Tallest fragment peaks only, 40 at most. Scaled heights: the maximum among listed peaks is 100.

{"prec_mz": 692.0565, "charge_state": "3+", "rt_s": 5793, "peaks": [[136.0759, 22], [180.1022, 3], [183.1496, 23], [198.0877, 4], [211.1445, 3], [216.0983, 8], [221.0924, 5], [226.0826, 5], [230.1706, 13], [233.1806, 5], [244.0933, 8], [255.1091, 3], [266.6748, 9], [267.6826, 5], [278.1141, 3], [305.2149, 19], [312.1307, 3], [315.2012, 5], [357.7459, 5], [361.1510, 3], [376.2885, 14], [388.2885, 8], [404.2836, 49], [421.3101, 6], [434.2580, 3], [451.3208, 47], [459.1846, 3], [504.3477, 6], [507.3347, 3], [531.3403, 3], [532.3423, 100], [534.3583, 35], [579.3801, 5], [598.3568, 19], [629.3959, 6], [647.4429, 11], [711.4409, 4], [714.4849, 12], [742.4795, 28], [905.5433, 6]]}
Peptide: (+304.21)-VQPIYGGTNEIM(+15.99)K(+304.21) (confidence 0.99)
PTMs: a TMTpro tag on the N-terminus, oxidation on M12 and a TMTpro tag on K13 | Monoisotopic mass: 2073.1426 Da | Mass error: +2.5 ppm | Explained intensity: 84% | Cleavages seen: 8 of 12 | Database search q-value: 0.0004 | Protein match: Long-chain specific acyl-CoA dehydrogenase, mitochondrial (Acadl, P15650) | Location: 407-419 | Taxon: Rattus norvegicus
Ions assigned: 451.3208 (y1), 598.3568 (y2), 711.4409 (y3), 404.2836 (b1), 532.3423 (b2), 629.3959 (b3), 742.4795 (b4), 905.5433 (b5), 534.3583 (y2-CH4SO), 647.4429 (y3-CH4SO), 376.2885 (a1), 504.3477 (a2), 714.4849 (a4), 183.1496 (PI-CO internal), 198.0877 (TN-H2O internal), 211.1445 (PI internal), 216.0983 (TN internal), 221.0924 (YG internal), 226.0826 (NE-H2O internal), 244.0933 (NE internal), 278.1141 (YGG internal), 136.0759 (imm(Y)), 305.2149 (whole tag)

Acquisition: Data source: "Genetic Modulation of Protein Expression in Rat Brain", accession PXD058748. The material is from Rattus norvegicus. Sample conditions: material: whole brain. Peptides were produced with trypsin as the protease. The spectra come from Orbitrap Fusion, and fragmentation was by HCD.